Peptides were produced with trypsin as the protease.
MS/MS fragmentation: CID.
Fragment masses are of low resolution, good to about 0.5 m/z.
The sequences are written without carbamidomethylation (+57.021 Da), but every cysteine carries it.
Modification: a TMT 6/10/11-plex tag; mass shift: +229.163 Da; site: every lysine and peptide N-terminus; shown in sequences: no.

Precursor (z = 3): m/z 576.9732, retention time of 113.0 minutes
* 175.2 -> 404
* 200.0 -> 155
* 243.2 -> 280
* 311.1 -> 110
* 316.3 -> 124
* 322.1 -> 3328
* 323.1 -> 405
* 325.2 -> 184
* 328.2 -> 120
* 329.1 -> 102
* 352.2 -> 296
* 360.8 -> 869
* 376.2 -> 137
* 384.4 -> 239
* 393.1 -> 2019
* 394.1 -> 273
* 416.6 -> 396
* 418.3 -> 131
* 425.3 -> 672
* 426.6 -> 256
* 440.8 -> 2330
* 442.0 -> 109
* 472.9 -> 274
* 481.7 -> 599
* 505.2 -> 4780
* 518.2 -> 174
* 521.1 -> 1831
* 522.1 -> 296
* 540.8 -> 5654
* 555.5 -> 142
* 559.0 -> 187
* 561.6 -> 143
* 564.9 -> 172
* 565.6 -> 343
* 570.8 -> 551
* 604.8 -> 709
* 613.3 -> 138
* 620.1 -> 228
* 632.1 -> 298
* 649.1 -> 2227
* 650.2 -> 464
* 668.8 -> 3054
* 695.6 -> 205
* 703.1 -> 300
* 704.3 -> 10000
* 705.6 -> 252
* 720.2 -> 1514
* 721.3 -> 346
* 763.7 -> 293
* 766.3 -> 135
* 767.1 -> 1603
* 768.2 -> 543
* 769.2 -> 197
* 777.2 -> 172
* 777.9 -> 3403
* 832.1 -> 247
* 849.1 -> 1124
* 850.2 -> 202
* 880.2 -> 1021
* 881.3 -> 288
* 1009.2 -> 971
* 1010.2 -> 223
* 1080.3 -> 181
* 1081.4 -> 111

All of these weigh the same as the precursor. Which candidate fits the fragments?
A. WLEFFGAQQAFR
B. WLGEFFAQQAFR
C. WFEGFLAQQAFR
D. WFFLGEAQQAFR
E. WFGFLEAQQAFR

Option: E; peptide: WFGFLEAQQAFR. The number of matched b and y ions is 12 for A, 11 for B, 11 for C, 14 for D and 18 for E.

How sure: confident, 99%
Assignments:
- b10^2, 704.3
- b7^2, 540.8
- b6^2, 505.2
- b11^2, 777.9
- y2, 322.1
- b9^2, 668.8
- b5^2, 440.8
- y5, 649.1
- y3, 393.1
- y4, 521.1
- b4, 767.1
- y6, 720.2
- y7, 849.1
- b5, 880.2
- b6, 1009.2
- y6^2, 360.8
- b8^2, 604.8
- y7^2, 425.3
- y8^2, 481.7
- b4 M+1, 768.2
- y5 M+1, 650.2
- y6 M+1, 721.3
- y5-NH3, 632.1
- y4 M+1, 522.1
- b5 M+1, 881.3
- y3 M+1, 394.1
- b3, 620.1
- b6 M+1, 1010.2
- y7 M+1, 850.2